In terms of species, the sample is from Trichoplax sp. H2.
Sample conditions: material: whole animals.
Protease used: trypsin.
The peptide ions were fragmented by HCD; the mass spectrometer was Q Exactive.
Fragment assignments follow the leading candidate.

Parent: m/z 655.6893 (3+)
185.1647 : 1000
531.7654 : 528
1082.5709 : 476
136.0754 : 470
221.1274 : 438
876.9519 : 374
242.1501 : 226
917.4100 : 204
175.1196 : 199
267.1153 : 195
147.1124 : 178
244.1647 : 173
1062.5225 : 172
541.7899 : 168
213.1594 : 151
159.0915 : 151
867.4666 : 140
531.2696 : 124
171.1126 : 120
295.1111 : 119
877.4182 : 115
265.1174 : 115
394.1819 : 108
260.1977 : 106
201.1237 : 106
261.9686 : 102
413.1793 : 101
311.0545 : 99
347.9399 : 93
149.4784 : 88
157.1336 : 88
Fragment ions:
* 175.12 = y1
* 1082.57 = y10
* 541.79 = y10^2
* 876.95 = y16^2
* 213.16 = b2
* 185.16 = a2
Candidates:
* VISDIQNISGAHIQVSQR | 60%